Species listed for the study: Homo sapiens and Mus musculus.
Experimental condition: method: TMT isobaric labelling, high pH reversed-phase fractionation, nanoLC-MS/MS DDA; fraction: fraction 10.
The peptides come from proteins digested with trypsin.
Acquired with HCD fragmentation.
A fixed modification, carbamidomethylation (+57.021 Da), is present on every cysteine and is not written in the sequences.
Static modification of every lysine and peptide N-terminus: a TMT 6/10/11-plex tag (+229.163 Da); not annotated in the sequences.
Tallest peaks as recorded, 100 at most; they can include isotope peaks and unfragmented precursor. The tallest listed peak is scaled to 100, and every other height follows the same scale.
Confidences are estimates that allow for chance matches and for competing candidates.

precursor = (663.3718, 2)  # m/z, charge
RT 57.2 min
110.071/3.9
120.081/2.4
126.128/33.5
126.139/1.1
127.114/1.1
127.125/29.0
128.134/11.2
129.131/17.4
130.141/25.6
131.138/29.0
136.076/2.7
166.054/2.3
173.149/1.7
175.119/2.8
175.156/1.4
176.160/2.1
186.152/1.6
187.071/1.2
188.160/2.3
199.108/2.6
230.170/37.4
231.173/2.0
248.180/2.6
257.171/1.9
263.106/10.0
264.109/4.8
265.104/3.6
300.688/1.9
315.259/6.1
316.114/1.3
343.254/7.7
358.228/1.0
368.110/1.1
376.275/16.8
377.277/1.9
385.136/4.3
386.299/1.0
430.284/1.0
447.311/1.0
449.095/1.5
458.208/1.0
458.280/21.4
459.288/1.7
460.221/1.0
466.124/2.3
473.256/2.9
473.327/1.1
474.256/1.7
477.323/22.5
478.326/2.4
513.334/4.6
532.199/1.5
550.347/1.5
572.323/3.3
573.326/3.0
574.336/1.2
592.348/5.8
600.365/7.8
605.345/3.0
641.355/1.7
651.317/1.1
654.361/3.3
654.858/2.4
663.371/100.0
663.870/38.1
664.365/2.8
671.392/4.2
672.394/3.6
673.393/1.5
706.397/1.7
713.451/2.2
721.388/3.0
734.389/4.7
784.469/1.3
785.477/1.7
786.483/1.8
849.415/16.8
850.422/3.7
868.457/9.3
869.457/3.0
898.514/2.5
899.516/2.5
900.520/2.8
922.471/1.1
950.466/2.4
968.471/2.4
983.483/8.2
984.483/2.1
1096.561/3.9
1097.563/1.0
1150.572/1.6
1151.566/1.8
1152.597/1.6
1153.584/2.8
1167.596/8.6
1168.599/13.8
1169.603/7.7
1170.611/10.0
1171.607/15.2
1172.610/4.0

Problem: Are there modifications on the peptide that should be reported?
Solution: No modification to report.

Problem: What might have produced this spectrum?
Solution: LDFEDTK (confidence 99%)

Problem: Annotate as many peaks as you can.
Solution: 120.081: Imm-F | 126.128: reporter | 127.125: reporter | 128.134: reporter | 129.131: reporter | 130.141: reporter | 131.138: reporter | 230.170: intact tag | 231.173: intact tag 13C | 315.259: a1 | 343.254: b1 | 376.275: y1 | 377.277: y1 13C | 430.284: a2 | 458.280: b2 | 459.288: b2 13C | 477.323: y2 | 478.326: y2 13C | 574.336: y3-18 | 592.348: y3 | 605.345: b3 | 654.361: precursor-18(2+) | 654.858: precursor-18(2+) 13C | 663.371: precursor(2+) | 663.870: precursor(2+) 13C | 706.397: a4 | 721.388: y4 | 734.389: b4 | 849.415: b5 | 850.422: b5 13C | 868.457: y5 | 869.457: y5 13C | 922.471: a6 | 950.466: b6 | 983.483: y6 | 984.483: y6 13C
Likely co-fragmented peptide: QDVVLNYPM[+15.9949] (2+, m/z 662.34): 166.054: y1 | 263.106: y2 | 473.256: b2 | 572.323: b3 | 671.392: b4 | 784.469: b5 | 898.514: b6